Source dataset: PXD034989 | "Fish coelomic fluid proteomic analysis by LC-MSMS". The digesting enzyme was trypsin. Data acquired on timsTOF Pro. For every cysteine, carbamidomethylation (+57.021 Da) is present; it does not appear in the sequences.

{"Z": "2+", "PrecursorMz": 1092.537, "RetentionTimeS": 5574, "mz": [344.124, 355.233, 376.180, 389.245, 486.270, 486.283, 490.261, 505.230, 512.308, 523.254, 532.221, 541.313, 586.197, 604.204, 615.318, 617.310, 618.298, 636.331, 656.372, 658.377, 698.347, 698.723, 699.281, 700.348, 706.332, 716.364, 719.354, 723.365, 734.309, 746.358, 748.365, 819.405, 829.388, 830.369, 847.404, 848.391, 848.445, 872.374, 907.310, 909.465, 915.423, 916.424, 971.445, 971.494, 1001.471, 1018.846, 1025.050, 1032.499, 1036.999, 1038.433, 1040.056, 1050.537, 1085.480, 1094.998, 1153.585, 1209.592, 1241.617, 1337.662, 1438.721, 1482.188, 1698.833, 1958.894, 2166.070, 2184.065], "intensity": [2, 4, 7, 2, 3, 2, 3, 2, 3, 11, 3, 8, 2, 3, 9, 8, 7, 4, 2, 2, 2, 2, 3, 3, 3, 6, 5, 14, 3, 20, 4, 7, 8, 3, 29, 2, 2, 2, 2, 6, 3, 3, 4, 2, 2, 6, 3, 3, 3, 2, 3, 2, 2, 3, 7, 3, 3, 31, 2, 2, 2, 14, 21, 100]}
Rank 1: LLQMMETPSPFSVSLFNDK (0.99)
Modifications: none | Theoretical neutral mass: 2183.0643 Da | Bonds covered: 11 of 18 | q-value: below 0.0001 | From protein: Low-density lipoprotein receptor-related protein 2-like isoform X2 (LOC113072713, A0A6P6MYQ4) | Position in protein: 746-764
Fragment annotation: b3 (355.23), y3 (376.18), b4 (486.27), y4-H2O (505.23), y4 (523.25), b5 (617.31), y5 (636.33), y6-NH3 (706.33), y6 (723.37), b6 (746.36), a7 (819.41), b7-H2O (829.39), b7-NH3 (830.37), b7 (847.40), y8 (909.47), y16++ (915.42), y10 (1153.59), y12 (1337.66), y13 (1438.72), precursor (2184.07)